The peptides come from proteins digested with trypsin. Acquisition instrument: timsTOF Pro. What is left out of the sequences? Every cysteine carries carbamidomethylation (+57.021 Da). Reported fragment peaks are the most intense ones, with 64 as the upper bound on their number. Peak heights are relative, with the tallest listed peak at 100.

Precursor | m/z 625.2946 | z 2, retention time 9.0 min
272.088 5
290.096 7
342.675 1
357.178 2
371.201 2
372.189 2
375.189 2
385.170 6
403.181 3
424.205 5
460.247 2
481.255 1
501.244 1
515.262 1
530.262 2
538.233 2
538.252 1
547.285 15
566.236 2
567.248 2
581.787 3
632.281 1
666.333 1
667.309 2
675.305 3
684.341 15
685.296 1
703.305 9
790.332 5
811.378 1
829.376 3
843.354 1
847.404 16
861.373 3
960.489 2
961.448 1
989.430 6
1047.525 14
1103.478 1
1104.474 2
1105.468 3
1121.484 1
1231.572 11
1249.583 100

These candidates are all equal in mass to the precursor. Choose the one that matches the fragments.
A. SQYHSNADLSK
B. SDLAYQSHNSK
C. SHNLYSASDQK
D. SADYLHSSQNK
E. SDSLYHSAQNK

It is E, SDSLYHSAQNK. Matched b and y ions: 2 for A, 3 for B, 2 for C, 4 for D and 17 for E.

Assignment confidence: 99%
Ions assigned:
- b3-H2O, 272.088
- b3, 290.096
- y6 2+, 342.675
- y3-H2O, 371.201
- y3-NH3, 372.189
- a4, 375.189
- b4-H2O, 385.170
- b4, 403.181
- y7 2+, 424.205
- y4, 460.247
- int(SLYH), 501.244
- y9-H2O 2+, 515.262
- y5-NH3, 530.262
- a5, 538.252
- y5, 547.285
- b5, 566.236
- y10 2+, 581.787
- y6-H2O, 666.333
- y6-NH3, 667.309
- a6, 675.305
- y6, 684.341
- b6-H2O, 685.296
- b6, 703.305
- b7, 790.332
- b8-H2O, 843.354
- y7, 847.404
- b8, 861.373
- y8, 960.489
- b9, 989.430
- y9, 1047.525
- b10, 1103.478
- b10 isotope, 1104.474
- precursor, 1249.583